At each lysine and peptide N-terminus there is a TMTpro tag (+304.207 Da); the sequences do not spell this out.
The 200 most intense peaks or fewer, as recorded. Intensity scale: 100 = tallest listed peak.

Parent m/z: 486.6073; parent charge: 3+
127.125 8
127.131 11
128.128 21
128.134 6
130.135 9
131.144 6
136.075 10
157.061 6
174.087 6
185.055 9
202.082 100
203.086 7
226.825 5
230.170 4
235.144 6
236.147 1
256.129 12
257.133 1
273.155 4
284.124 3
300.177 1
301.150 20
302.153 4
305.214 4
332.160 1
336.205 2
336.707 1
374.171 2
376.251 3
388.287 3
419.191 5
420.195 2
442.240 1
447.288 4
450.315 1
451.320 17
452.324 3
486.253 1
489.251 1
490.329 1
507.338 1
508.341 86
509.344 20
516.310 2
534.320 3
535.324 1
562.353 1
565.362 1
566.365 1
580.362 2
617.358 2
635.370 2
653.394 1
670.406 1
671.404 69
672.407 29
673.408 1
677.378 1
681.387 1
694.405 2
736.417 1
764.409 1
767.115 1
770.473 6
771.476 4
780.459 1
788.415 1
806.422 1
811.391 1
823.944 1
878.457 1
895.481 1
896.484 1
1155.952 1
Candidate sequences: {"AASTENEK": 0.90}
Modified residues: only the fixed ones
Molecular formula: C49[13C]14H106N12[15N]4O22
Precursor mass error: -1.2 ppm
Matched intensity: 19%
Bonds covered: 7 of 7
Observed mass: 1456.800 Da
Assignments: y1 451.32, y2 580.36, y3 694.41, b1 376.25, b2 447.29, b3 534.32, b4 635.37, b5 764.41, b6 878.46, y2-H2O 562.35, y3-NH3 677.38, y4-NH3 806.42, b3-H2O 516.31, b4-H2O 617.36, a5 736.42, cleaved tag 305.21, reporter 127.13, reporter 127.13, reporter 128.13, reporter 128.13, reporter 130.14, reporter 131.14, y1 13C 452.32, b3 13C 535.32

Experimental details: The digesting enzyme was trypsin. Instrument of acquisition: Orbitrap Fusion Lumos.